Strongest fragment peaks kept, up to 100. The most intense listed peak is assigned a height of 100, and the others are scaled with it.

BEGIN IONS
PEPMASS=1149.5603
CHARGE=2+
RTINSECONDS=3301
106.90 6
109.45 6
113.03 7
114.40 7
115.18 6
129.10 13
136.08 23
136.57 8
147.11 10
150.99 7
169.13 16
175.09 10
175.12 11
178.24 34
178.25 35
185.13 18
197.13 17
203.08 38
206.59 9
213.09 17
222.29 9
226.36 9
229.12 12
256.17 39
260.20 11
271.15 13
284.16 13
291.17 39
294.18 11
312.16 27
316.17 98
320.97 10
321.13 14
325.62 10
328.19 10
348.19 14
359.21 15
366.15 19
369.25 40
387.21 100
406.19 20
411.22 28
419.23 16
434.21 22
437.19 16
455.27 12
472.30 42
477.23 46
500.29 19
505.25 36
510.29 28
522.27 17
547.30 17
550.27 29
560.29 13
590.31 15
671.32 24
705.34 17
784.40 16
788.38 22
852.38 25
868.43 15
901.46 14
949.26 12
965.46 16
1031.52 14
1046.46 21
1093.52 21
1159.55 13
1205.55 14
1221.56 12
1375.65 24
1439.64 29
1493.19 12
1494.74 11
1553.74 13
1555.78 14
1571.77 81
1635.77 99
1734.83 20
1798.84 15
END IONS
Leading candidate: MALALYPVSMQQIM(ox)DIADSGK
Conf.: 0.99
Modified residues: oxidation on M14; Elemental formula: C99H164N24O32S3; Calculated mass: 2297.1106 Da; Bonds covered: 15 of 20; Precursor neutral mass: 2297.106 Da; Residues the ladder does not order: M1-A2, P7-V8, S9-Q11, S19-G20
Annotation: 129.10 = y1-18 | 136.08 = immonium Y | 147.11 = y1 | 175.09 = a2 | 203.08 = b2 | 256.17 = ALA internal | 284.16 = PVS internal | 291.17 = y3 | 316.17 = b3 | 348.19 = ALY internal | 359.21 = a4 | 369.25 = ALAL internal | 387.21 = b4 | 406.19 = y4 | 472.30 = a5 | 477.23 = y5 | 500.29 = b5 | 590.31 = y6 | 671.32 = PVSMQQ internal | 705.34 = y7 | 788.38 = y8-64 | 852.38 = y8 | 901.46 = y9-64 | 965.46 = y9 | 1093.52 = y10 | 1375.65 = y13-64 | 1439.64 = y13 | 1571.77 = y15-64 | 1635.77 = y15 | 1734.83 = y16-64 | 1798.84 = y16

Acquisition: This sample is of Prevotella intermedia ATCC 25611 = DSM 20706 origin. The sample: strain: ATCC 25611. Digestion enzyme: trypsin. The instrument was Orbitrap Fusion Lumos, and the fragmentation method was HCD.